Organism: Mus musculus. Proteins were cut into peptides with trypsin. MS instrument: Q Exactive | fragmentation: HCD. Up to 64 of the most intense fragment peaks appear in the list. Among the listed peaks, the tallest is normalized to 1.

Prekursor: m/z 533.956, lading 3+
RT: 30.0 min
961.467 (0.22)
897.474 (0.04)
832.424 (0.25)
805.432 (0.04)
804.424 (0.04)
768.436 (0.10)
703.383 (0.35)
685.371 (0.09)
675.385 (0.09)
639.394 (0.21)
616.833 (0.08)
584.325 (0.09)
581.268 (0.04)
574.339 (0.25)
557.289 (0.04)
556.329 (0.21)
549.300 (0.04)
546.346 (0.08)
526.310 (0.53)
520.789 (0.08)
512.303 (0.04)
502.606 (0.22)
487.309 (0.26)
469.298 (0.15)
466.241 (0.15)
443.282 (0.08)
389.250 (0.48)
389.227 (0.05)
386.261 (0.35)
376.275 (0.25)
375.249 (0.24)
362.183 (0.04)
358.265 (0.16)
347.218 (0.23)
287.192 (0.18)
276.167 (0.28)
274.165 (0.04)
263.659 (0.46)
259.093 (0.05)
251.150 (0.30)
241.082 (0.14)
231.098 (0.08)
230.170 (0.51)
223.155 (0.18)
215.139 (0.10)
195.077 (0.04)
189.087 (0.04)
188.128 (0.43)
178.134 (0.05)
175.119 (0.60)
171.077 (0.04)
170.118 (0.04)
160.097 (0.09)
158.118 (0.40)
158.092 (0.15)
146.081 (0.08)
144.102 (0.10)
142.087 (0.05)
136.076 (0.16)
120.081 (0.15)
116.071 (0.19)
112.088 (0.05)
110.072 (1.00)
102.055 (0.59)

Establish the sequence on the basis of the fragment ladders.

Precursor (3+) at m/z 533.956: neutral mass 1598.846 Da.

y fragments, read from the C-terminus, starting with one water and one proton (19.018):
y1 175.119: +156.101 = R
y2 276.167: +101.048 = T
y3 389.250: +113.083 = L/I
y4 526.310: +137.060 = H
y5 639.394: +113.084 = L/I
y6 768.436: +129.042 = E
y7 897.474: +129.038 = E
How far from the last y ion to MH+? 702.38 = a gap that this step does not resolve

The b ladder begins at 1.007 (a proton) and is read from the N-terminus:
b1 287.192: +286.185 = G with the terminal +229.16
b2 386.261: +99.069 = V
b3 487.309: +101.048 = T
b4 574.339: +87.030 = S
b5 703.383: +129.044 = E
b6 832.424: +129.041 = E
b7 961.467: +129.043 = E

The matched sequence, (tmt)-GVTSEEELHLTR, has a theoretical mass of 1598.847 Da. Note that the steps do not separate L from I.

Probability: 0.99
Marked peaks: y1 +R at 175.119; y2 +T at 276.167; y3 +L at 389.250; y4 +H at 526.310; y4(2+) at 263.659; y5 +L at 639.394; y6 +E at 768.436; y7 +E at 897.474; b1 +(tmt)-G at 287.192; b2 +V at 386.261; b3 +T at 487.309; b4 +S at 574.339; b5 +E at 703.383; b6 +E at 832.424; b7 +E at 961.467; y1-NH3 at 158.092; b3-H2O at 469.298; b4-H2O at 556.329; b5-H2O at 685.371; a2 at 358.265; a4 at 546.346; a5 at 675.385; int TS-H2O at 171.077; int TS at 189.087; int LT at 215.139; int LH-CO at 223.155; int EE-CO at 231.098; int EE-H2O at 241.082; int LH at 251.150; int EE at 259.093; immonium E at 102.055; immonium H at 110.072; immonium R-NH3 at 112.088; whole tag at 230.170